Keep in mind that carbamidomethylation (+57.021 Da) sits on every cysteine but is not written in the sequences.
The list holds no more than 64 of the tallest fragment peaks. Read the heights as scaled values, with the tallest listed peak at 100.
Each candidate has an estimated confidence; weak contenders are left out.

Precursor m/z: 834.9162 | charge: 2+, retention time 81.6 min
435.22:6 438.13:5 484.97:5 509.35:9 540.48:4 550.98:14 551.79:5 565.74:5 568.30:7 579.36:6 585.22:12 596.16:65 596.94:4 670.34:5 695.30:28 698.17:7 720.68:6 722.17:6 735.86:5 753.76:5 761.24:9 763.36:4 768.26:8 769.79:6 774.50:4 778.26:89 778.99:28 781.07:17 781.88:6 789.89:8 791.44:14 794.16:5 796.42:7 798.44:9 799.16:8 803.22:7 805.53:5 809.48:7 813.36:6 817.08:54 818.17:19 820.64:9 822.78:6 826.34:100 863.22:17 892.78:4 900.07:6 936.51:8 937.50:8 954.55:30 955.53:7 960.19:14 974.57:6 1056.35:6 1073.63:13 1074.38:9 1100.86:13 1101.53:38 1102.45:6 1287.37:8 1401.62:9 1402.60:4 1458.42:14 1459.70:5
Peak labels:
ion	m/z
y3	438.13
y4	509.35
b5	568.30
y5-17	579.36
y5	596.16
y6	695.30
b6-17	698.17
y13(2+)	778.26
y7-17	809.48
y7	826.34
y8-18	936.51
y8	954.55
y8 iso1	955.53
b8	974.57
b9-17	1056.35
b9	1073.63
y9	1101.53
y9 iso1	1102.45
y10	1287.37
y11	1401.62
y11 iso1	1402.60
y12	1458.42
Sequence: IPGNWFQMVSAQER[Label:13C(6)]
Conf.: confident, 99%
Modifications: a heavy SILAC label on R14
Monoisotopic mass: 1667.8185 Da
Error: -0.4 ppm
Bond coverage: 11 of 13
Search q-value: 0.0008
Taxon: Mus musculus
Stretches of unproven order: Q12-R14

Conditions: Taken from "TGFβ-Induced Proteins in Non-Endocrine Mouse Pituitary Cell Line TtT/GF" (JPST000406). Organism: Mus musculus. The sample: strain: TtT/GF; material: cultured cells; silac mix: vehicle (light) and TGFβ (heavy); fraction: fraction 10. Peptides were generated by digestion with trypsin. The peptides were measured on LTQ Orbitrap. MS2 resolution: low (0.5 m/z tolerance).